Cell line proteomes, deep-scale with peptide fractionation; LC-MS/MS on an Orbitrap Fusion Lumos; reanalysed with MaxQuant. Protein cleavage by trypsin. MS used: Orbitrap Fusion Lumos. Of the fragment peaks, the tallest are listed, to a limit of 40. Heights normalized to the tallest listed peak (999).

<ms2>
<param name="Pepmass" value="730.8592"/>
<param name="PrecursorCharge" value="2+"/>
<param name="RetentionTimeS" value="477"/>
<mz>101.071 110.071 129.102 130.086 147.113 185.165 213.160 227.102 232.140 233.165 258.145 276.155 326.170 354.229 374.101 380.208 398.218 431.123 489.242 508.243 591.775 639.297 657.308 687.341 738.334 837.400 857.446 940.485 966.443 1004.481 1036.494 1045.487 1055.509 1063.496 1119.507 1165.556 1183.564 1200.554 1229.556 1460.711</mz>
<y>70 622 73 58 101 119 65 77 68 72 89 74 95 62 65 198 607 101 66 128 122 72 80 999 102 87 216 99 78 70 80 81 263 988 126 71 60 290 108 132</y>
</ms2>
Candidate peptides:
  FLHPEVTETMEK 99%
Modified residues: none
Intensity explained: 60%
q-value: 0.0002
Measured neutral mass: 1459.704 Da
Residues the ladder does not order: F1-L2, T7-E8, T9-M10
Fragment annotation: 110.071 = imm. H | 129.102 = y1-18 | 130.086 = y1-17 | 147.113 = y1 | 227.102 = int. PE | 233.165 = a2 | 258.145 = y2-18 | 276.155 = y2 | 326.170 = int. PEV | 380.208 = b3-18 | 398.218 = b3 | 508.243 = y4 | 591.775 = y10-18^2 | 657.308 = int. PEVTET | 738.334 = y6 | 837.400 = y7 | 966.443 = y8 | 1045.487 = y9-18 | 1063.496 = y9 | 1200.554 = y10 | 1460.711 = precursor